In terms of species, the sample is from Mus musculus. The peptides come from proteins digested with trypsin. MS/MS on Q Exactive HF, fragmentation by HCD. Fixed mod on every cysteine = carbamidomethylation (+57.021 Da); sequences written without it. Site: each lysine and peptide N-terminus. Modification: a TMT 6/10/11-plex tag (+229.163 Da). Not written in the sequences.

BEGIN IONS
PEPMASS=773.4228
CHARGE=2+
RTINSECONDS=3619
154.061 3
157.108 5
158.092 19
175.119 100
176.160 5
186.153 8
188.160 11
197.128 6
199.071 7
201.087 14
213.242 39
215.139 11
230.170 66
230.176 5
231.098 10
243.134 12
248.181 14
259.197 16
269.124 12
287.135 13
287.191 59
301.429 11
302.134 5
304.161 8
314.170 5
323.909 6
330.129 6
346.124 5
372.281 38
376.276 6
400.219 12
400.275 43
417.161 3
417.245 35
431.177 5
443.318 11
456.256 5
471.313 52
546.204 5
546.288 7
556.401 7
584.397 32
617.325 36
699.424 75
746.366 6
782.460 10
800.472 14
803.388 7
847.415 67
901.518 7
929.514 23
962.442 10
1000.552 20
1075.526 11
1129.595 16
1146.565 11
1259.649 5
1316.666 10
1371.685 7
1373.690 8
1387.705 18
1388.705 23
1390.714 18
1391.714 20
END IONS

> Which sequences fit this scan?
GLALDTEAELER [99%]

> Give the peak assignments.
y1 at 175.119; b5 at 699.424; y7 at 847.415; cleaved tag at 230.170; b1 at 287.191; b3 at 471.313; b2 at 400.275; a2 at 372.281; y5 at 617.325; y3 at 417.245; b4 at 584.397; b7 at 929.514; b8 at 1000.552; y1-NH3 at 158.092; b9 at 1129.595; a1 at 259.197; internal-EA at 201.087; b6 at 800.472; y2-NH3 at 287.135; internal-EL at 243.134; y3-NH3 at 400.219; y10 at 1146.565; internal-EL-CO at 215.139; y9 at 1075.526; a3 at 443.318; internal-TE at 231.098; b6-H2O at 782.460; y8 at 962.442; y2 at 304.161; a4 at 556.401; y4 at 546.288; a7 at 901.518; y6 at 746.366; internal-EAE at 330.129; internal-TEA at 302.134; y1-H2O at 157.108; internal-DTE at 346.124; internal-TEAE at 431.177; internal-AEL at 314.170; y11 at 1259.649; internal-DTEA at 417.161

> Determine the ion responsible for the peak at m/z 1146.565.
m/z: 1146.565 | Ion: y10 | Description: the last 10 residues (ALDTEAELER), charge 1+